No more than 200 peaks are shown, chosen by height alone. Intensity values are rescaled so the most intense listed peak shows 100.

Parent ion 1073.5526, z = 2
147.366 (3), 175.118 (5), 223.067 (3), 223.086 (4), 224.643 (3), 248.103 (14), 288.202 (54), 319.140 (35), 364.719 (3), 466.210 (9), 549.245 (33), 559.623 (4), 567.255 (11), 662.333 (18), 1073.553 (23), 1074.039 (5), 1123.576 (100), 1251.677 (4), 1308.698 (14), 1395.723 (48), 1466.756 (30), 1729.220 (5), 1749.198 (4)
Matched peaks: y1 = 175.118, y2 = 288.202, y9 = 1123.576, y10 = 1251.677, y11 = 1308.698, y12 = 1395.723, y13 = 1466.756, b2 = 248.103, b3 = 319.140, b4 = 466.210, b5 = 567.255, b5-H2O = 549.245, b6-H2O = 662.333, parent^2+ = 1073.553
What it could be:
* (carb)-FGAFTLASGKPSPYYIDLR, 0.85
PTMs: carbamylation on the N-terminus
Chemical formula: C101H148N24O28
Intensity explained: 92%
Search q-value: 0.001
Protein: Orotate phosphoribosyltransferase (pyrE, A0A060HR74)
Species: Nitrososphaera viennensis
Order not shown by the fragments: F1-G2, P11-D17

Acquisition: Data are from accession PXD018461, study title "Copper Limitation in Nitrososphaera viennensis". The sample was sourced from Nitrososphaera viennensis EN76. Recorded for this sample: strain: EN76; material: cells; treatment: copper limitation (TETA chelator); time: 13 days; extract: TRIzol protein extract. Proteins were subjected to digestion with trypsin. Acquired on Q Exactive Plus. Peaks come from MaxQuant's processed lists, in which most multiply charged fragments are given as 1+.